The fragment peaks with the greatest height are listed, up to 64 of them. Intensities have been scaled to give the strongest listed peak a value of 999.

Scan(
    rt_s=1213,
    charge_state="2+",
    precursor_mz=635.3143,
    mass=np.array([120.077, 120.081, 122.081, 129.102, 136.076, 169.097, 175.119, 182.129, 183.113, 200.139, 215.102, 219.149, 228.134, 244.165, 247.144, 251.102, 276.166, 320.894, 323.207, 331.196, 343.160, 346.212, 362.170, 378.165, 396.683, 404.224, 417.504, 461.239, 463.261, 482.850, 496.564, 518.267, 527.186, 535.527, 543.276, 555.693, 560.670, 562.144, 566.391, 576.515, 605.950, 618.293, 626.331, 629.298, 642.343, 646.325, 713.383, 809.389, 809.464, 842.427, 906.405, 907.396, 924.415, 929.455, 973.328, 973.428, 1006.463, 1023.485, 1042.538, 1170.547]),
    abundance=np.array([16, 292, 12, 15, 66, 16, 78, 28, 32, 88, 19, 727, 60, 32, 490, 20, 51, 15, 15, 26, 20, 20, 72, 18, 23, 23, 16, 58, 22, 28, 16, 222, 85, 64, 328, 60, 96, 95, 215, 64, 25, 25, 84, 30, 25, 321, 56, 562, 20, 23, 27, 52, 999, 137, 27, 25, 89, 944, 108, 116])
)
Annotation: 175.119 y1 +R | 276.166 y2 +T | 404.224 y3 +Q | 518.267 y4 +N | 646.325 y5 +Q | 809.389 y6 +Y | 924.415 y7 +D | 1023.485 y8 +V | 1170.547 y9 +F | 247.144 b2 +VF | 346.212 b3 +V | 461.239 b4 +D | 629.298 y5-NH3 | 396.683 y6-NH3++ | 906.405 y7-H2O | 907.396 y7-NH3 | 1006.463 y8-NH3 | 219.149 a2 | 215.102 int VD | 362.170 int FVD | 378.165 int VDY | 120.081 Imm-F | 136.076 Imm-Y
Possible sequences:
1. VFVDYQNQTR (almost certain, 99%)
Molecular formula: C56H84N16O18
Matched intensity: 72%
Species: Spironucleus salmonicida

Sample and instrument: Species of origin: Spironucleus salmonicida. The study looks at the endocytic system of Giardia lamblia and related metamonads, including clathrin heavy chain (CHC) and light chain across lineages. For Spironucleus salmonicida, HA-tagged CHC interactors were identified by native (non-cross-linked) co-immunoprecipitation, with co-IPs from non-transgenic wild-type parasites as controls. Sample details: extract: native anti-HA co-immunoprecipitation eluate. Protease: trypsin. The data come from Orbitrap Fusion Lumos.